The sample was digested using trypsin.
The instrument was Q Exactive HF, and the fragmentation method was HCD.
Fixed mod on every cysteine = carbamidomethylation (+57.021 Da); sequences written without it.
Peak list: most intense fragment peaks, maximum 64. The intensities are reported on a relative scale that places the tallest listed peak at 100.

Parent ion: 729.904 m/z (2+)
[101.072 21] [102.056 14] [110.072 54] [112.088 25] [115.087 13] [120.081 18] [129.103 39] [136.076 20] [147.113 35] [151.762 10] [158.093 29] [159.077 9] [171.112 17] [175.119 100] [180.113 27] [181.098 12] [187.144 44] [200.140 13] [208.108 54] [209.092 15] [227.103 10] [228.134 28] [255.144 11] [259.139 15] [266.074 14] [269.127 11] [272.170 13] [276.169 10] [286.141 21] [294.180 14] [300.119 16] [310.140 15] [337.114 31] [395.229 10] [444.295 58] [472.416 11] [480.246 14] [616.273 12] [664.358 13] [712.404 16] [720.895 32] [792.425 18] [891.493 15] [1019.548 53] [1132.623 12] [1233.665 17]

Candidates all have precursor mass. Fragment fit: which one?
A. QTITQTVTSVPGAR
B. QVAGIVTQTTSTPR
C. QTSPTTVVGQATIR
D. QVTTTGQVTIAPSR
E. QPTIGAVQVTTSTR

E - QPTIGAVQVTTSTR.

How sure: 0.99
Ion assignments: 175.119 y(1)+, 208.108 b(2)-H2O+, 1019.548 y(10)+, 720.895 p-H2O++, 158.093 y(1)-NH3+, 228.134 internal-VQ, 112.088 R-NH3 immonium, 101.072 a(1)+, 792.425 y(7)+, 1233.665 y(12)+, 171.112 internal-IG, 259.139 y(2)-NH3+, 209.092 b(2)-NH3+, 891.493 y(8)+, 310.140 b(3)-NH3+, 480.246 b(5)-NH3+, 200.140 internal-VQ-CO, 664.358 y(6)+, 1132.623 y(11)+, 276.169 y(2)+